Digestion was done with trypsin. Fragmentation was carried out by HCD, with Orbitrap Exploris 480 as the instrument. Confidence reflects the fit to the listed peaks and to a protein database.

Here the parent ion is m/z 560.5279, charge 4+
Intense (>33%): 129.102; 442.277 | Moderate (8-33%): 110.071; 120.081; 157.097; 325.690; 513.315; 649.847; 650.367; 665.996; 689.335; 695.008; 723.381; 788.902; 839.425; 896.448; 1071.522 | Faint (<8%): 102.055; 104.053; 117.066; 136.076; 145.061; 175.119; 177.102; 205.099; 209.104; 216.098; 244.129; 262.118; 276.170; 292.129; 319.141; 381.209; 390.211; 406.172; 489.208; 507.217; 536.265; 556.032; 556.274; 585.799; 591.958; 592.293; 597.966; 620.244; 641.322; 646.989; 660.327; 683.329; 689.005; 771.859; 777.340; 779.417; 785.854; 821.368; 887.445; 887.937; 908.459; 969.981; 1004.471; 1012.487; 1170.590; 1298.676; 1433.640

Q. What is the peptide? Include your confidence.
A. GVSGFNTMFKVYEEHAPLGR (confidence 99%)

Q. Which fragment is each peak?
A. a(2) at 129.102 | y(4) at 442.277 | F immonium at 120.081 | y(5) at 513.315 | b(2) at 157.097 | y(18) 3+ at 695.008 | y(12) 2+ at 723.381 | H immonium at 110.071 | y(9) at 1071.522 | y(15) 2+ at 896.448 | y(14) 2+ at 839.425 | y(13) 2+ at 788.902 | y(11) 2+ at 649.847 | b(19) 3+ M+1 at 689.335 | y(17) 3+ at 665.996 | y(6) 2+ at 325.690 | y(10) at 1170.590 | y(16) 3+ at 646.989 | y(8) at 908.459 | y(10) 2+ at 585.799 | y(7) at 779.417 | y(15) 3+ at 597.966 | y(9) 2+ at 536.265 | y(15)-NH3 2+ at 887.937 | b(19) 3+ at 689.005 | y(7) 2+ at 390.211 | int(GF-CO) at 177.102 | int(SGF) at 292.129 | int(FK) at 276.170 | int(FN) at 262.118 | Y immonium at 136.076 | int(SG) at 145.061 | int(NT) at 216.098 | y(7)-H2O 2+ at 381.209 | y(15)-H2O 2+ at 887.445 | y(1) at 175.119 | int(SG-CO) at 117.066 | b(3) at 244.129 | int(GF) at 205.099 | y(16) 2+ at 969.981 | M immonium at 104.053 | int(HA) at 209.104 | y(11) at 1298.676 | prec-NH3 4+ at 556.274 | prec-H2O 4+ at 556.032 | int(SGFN) at 406.172 | E immonium at 102.055 | int(GFN) at 319.141

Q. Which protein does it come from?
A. Enoyl-[acyl-carrier-protein] reductase [NADH] (Amuc_1642, B2UM18), residues 203 to 222.

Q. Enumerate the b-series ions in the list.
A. b2, b3 and b19.